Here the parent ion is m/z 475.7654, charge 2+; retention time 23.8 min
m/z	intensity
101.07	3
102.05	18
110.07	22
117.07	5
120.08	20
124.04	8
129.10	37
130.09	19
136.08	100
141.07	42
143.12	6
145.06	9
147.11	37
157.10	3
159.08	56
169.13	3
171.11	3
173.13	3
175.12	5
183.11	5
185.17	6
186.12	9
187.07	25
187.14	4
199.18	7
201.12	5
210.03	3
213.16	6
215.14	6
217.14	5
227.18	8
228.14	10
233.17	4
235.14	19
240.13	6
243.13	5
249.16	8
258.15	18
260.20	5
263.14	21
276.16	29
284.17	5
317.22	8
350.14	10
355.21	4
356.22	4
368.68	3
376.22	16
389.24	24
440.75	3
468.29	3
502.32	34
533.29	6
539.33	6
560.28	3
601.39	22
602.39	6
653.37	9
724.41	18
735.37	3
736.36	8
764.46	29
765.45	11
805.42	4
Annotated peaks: 147.11 is y1, 276.16 is y2, 389.24 is y3, 502.32 is y4, 601.39 is y5, 764.46 is y6, 187.07 is b2, 350.14 is b3, 129.10 is y1-H2O, 130.09 is y1-NH3, 258.15 is y2-H2O, 159.08 is a2, 185.17 is int. VI-CO, 199.18 is int. II-CO, 213.16 is int. VI, 215.14 is int. IE-CO, 227.18 is int. II, 235.14 is int. YV-CO, 243.13 is int. IE, 263.14 is int. YV, 356.22 is int. IIE, 376.22 is int. YVI, 102.05 is Imm-E, 136.08 is Imm-Y
Putative peptide: GEYVIIEK
Confidence in the match: very high
Other possibilities: none close
Mods: none | Chemical formula: C44H71N9O14 | Precursor mass error: +4.4 ppm | Matched intensity: 65% | Bond coverage: 6 of 7 | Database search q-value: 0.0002 | Measured neutral mass: 949.516 Da | Stretches of unproven order: G1-E2

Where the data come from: Sample details: organism: Plasmodium falciparum; strain: NF54; extract: streptavidin pull-down of biotinylated proteins; method: nanoLC-MS/MS Orbitrap Exploris 480 DDA positive mode. Peptides were generated by digestion with trypsin. Peptides were fragmented with HCD.